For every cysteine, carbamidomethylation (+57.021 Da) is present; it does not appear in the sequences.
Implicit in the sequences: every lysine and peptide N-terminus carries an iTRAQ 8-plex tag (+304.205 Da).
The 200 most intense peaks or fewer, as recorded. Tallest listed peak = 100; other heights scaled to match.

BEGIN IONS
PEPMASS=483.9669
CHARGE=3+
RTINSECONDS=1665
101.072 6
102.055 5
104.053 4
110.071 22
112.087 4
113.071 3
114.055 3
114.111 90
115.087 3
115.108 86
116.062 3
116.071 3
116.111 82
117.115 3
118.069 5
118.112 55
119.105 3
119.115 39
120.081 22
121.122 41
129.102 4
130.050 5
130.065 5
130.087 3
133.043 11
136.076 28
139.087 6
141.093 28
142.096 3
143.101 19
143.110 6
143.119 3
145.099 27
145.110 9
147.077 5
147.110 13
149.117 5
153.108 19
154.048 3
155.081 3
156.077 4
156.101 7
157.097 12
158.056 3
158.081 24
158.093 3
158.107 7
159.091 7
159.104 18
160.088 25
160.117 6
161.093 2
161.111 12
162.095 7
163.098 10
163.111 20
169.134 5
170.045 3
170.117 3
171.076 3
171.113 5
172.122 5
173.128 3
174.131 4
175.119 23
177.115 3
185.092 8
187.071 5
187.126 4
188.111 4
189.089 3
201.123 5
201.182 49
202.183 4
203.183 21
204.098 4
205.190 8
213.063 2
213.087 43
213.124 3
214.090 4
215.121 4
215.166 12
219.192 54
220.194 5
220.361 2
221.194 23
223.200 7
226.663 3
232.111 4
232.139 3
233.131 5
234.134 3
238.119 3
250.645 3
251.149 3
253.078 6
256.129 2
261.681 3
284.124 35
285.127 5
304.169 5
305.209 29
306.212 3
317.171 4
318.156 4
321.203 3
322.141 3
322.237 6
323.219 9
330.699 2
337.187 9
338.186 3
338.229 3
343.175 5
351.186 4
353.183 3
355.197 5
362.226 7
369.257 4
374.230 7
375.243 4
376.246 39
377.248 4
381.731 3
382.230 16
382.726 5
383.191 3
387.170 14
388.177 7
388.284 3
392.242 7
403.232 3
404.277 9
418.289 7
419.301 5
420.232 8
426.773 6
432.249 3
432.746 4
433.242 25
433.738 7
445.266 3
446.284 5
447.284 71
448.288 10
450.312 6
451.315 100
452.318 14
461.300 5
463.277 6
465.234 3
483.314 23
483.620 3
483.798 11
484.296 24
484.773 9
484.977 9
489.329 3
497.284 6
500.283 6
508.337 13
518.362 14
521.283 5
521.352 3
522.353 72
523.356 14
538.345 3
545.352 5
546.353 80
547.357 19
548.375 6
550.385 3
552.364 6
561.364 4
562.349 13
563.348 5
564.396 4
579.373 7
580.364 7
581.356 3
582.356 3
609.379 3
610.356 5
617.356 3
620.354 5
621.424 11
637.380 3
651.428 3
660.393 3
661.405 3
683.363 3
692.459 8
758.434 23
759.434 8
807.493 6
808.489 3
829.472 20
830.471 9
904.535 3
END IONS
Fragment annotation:
  451.315 y1
  522.353 y2
  261.681 y2(2+)
  621.424 y3
  692.459 y4
  807.493 y5
  904.535 y6
  376.246 b1
  447.284 b2
  546.353 b3
  758.434 b5
  829.472 b6
  518.362 a3
  284.124 PDA internal
  383.191 AVPD internal
  114.111 reporter
  115.108 reporter
  116.111 reporter
  117.115 reporter
  118.112 reporter
  119.105 reporter
  119.115 reporter
  121.122 reporter
  285.127 PDA internal isotope
  377.248 b1 isotope
  448.288 b2 isotope
  452.318 y1 isotope
  523.356 y2 isotope
  547.357 b3 isotope
  759.434 b5 isotope
  808.489 y5 isotope
  830.471 b6 isotope
Top candidate: AAVPDAVAK (0.99)
Mods: only the fixed ones
Elemental formula: C51[13C]14H112N16[15N]2O18
Monoisotopic mass: 1448.8812 Da
Mass error: -1.6 ppm
Neutral mass: 1448.879 Da

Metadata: Sample origin: Penaeus vannamei. Conditions of this sample: material: hepatopancreas; treatment: white spot syndrome virus infection; time: 12 h post infection. The sample was digested using trypsin. MS instrument: Q Exactive HF.